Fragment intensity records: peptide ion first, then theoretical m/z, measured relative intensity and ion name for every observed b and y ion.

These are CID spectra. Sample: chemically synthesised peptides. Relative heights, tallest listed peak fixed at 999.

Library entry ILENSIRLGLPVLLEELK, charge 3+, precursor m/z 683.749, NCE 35
(227.175, 30) b2
(260.197, 20) y2
(356.218, 10) b3
(389.239, 10) y3
(413.743, 30) b7++
(470.789, 999) y8++
(498.795, 140) b9++
(518.282, 80) y4
(527.331, 60) y9++
(555.338, 280) b10++
(555.842, 330) y10++
(557.293, 20) b5
(603.864, 40) b11++
(612.384, 10) y11++
(631.366, 110) y5
(653.398, 80) b12++
(690.435, 20) y12++
(709.940, 100) b13++
(744.450, 140) y6
(746.977, 40) y13++
(766.482, 70) b14++
(790.493, 20) y14++
(826.478, 20) b7
(831.003, 30) b15++
(843.519, 40) y7
(847.514, 130) y15++
(895.525, 30) b16++
(912.035, 639) y16++
(939.562, 10) b8
(940.571, 629) y8
(952.067, 40) b17++
(968.578, 80) y17++
(996.584, 160) b9
(1053.655, 20) y9
(1109.668, 340) b10
(1110.677, 260) y10

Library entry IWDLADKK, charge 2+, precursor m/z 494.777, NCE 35
(147.113, 30) y1
(275.208, 400) y2
(300.171, 250) b2
(390.235, 30) y3
(415.198, 240) b3
(438.235, 210) y7++
(461.272, 100) y4
(528.282, 60) b4
(574.356, 180) y5
(599.319, 50) b5
(689.383, 999) y6
(714.346, 420) b6
(842.441, 40) b7
(875.462, 200) y7

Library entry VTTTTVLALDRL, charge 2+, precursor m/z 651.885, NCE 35
(288.203, 40) y2
(403.219, 160) b4
(450.779, 20) y8++
(501.303, 20) y9++
(504.266, 40) b5
(516.314, 210) y4
(551.827, 30) y10++
(586.338, 999) b11++
(587.351, 310) y5
(602.351, 20) y11++
(603.335, 80) b6
(700.435, 350) y6
(716.419, 80) b7
(787.456, 70) b8
(799.504, 140) y7
(900.540, 130) b9
(1001.599, 30) y9
(1015.567, 40) b10
(1102.647, 80) y10
(1171.668, 30) b11

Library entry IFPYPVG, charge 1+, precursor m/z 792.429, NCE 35
(261.160, 70) b2
(272.160, 280) y3
(358.213, 40) b3
(435.224, 20) y4
(521.276, 140) b4
(532.277, 999) y5
(618.329, 30) b5
(679.345, 40) y6
(717.397, 130) b6

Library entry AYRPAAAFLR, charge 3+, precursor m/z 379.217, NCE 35
(175.119, 40) y1
(218.139, 270) y3++
(235.108, 70) b2
(253.658, 430) y4++
(280.153, 100) b5++
(288.203, 390) y2
(289.176, 190) y5++
(315.672, 739) b6++
(351.190, 999) b7++
(373.221, 80) y7++
(391.209, 30) b3
(424.724, 240) b8++
(435.271, 929) y3
(451.272, 519) y8++
(481.266, 30) b9++
(506.309, 430) y4
(532.804, 300) y9++
(559.299, 190) b5
(577.346, 100) y5
(630.336, 380) b6
(701.373, 160) b7

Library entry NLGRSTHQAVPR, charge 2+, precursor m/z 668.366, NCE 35
(228.134, 57) b2
(272.172, 457) y2
(354.201, 57) y6++
(371.240, 143) y3
(383.701, 86) b7++
(441.257, 200) b4
(442.277, 342) y4
(447.731, 228) b8++
(483.249, 514) b9++
(526.291, 143) y9++
(528.289, 29) b5
(532.783, 143) b10++
(554.802, 200) y10++
(570.336, 257) y5
(581.310, 114) b11++
(611.344, 114) y11++
(629.337, 257) b6
(707.395, 228) y6
(766.395, 542) b7
(808.442, 285) y7
(894.454, 86) b8
(895.474, 599) y8
(965.491, 143) b9
(1051.576, 57) y9
(1064.560, 999) b10
(1161.612, 114) b11

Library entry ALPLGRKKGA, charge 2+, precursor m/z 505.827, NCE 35
(275.171, 10) y3
(413.767, 999) y8++
(432.793, 50) b8++
(461.303, 40) b9++
(470.309, 40) y9++
(616.389, 40) y6
(729.473, 20) y7
(736.483, 20) b7
(826.526, 90) y8

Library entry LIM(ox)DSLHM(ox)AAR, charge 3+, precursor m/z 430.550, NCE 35
(227.175, 60) b2
(301.147, 10) y5++
(374.211, 10) b3
(401.205, 30) y7++
(413.710, 20) b7++
(458.719, 50) y8++
(464.229, 10) y4
(532.237, 999) y9++
(588.779, 120) y10++

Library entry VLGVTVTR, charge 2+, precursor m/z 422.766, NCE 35
(175.119, 30) y1
(213.160, 310) b2
(270.181, 60) b3
(276.167, 20) y2
(369.250, 170) b4
(373.232, 40) y7++
(375.235, 60) y3
(470.297, 30) b5
(476.283, 390) y4
(569.366, 10) b6
(575.351, 40) y5
(632.373, 999) y6
(745.457, 40) y7